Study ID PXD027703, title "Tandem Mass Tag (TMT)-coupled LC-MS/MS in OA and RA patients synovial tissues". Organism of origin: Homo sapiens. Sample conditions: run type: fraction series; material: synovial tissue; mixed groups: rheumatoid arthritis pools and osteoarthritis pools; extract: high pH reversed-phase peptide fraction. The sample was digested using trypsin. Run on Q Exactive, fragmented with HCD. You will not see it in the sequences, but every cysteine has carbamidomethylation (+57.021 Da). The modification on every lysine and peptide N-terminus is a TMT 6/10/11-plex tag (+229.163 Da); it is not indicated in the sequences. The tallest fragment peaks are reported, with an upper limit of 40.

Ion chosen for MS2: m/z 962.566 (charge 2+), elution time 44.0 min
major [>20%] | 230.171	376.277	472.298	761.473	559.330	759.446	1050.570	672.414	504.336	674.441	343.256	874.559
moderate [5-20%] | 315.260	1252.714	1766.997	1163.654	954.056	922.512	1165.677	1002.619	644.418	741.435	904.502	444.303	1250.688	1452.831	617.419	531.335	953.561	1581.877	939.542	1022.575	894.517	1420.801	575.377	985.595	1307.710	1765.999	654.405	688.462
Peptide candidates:
1. LESLSYQLSGLQK - 0.99
PTMs: only the fixed ones
Formula: C81[13C]8H148N18[15N]2O26
Calculated monoisotopic mass: 1923.1083 Da
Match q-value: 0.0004
Protein's organism: Homo sapiens
Residues the ladder does not order: none
Ions assigned: 376.277 -> y1+; 504.336 -> y2+; 617.419 -> y3+; 674.441 -> y4+; 761.473 -> y5+; 874.559 -> y6+; 1002.619 -> y7+; 1165.677 -> y8+; 1252.714 -> y9+; 1452.831 -> y11+; 1581.877 -> y12+; 343.256 -> b1+; 472.298 -> b2+; 559.330 -> b3+; 672.414 -> b4+; 759.446 -> b5+; 922.512 -> b6+; 1050.570 -> b7+; 1163.654 -> b8+; 1250.688 -> b9+; 1307.710 -> b10+; 1420.801 -> b11+; 985.595 -> y7-NH3+; 654.405 -> b4-H2O+; 741.435 -> b5-H2O+; 904.502 -> b6-H2O+; 315.260 -> a1+; 444.303 -> a2+; 531.335 -> a3+; 644.418 -> a4+; 894.517 -> a6+; 1022.575 -> a7+; 953.561 -> precursor-H2O++; 954.056 -> precursor-NH3++; 230.171 -> cleaved tag